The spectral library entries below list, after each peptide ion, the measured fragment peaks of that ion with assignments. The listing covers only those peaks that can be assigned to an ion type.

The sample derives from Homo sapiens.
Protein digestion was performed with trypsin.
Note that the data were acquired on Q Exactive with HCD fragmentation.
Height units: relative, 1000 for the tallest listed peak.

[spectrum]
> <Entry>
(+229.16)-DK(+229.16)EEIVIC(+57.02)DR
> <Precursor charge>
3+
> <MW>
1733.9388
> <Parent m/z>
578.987
M/Z	rel. int.	assignment
133.043	110	immonium C(cam)
158.092	129	y1-17
175.119	1000	y1
230.170	901	whole tag
276.064	64	int. C(+57.02)D
290.146	57	y2
345.197	281	b1
416.251	324	b3^2
433.150	170	y3-17
450.177	129	y3
480.773	912	b4^2
537.316	848	b5^2
563.259	167	y4
586.849	641	b6^2
643.390	173	b7^2
662.327	201	y5
695.881	308	y9^2
775.410	213	y6
780.915	148	b9^2
904.459	101	y7
960.545	42	b4
1033.496	61	y8
1073.619	48	b5
Probability: 0.99

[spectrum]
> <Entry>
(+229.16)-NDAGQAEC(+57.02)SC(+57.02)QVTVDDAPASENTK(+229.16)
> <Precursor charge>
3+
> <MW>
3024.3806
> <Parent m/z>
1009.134
M/Z	rel. int.	assignment
133.043	122	immonium C(cam)
141.102	61	int. AP-28
169.097	81	int. AP
173.128	95	int. VT-28
183.113	67	int. VT-18
201.123	68	int. VT
230.170	175	whole tag
248.070	132	int. C(+57.02)S
289.096	157	int. C(+57.02)Q
344.213	75	b1
376.127	91	int. SC(+57.02)Q
376.275	219	y1
459.240	247	b2
477.322	191	y2
488.268	172	y7^2
530.277	215	b3
536.160	62	int. C(+57.02)SC(+57.02)Q
587.299	140	b4
591.367	289	y3
687.360	95	a5
702.397	43	y4-18
715.357	645	b5
720.409	154	y4
758.396	52	a6
786.393	459	b6
807.439	306	y5
878.477	104	y6
887.441	59	a7
915.435	684	b7
957.522	50	y7-18
958.507	60	y7-17
975.530	1000	y7
1046.566	272	y8
1047.465	60	y17-17^2
1058.443	42	b8-17
1075.467	249	b8
1161.594	147	y9
1162.496	192	b9
1258.607	42	y10-18
1276.619	331	y10
1294.531	65	a10
1322.522	138	b10
1375.688	44	y11
1422.588	48	a11
1450.597	133	b11
1476.736	151	y12
1549.649	60	b12
Probability: 0.99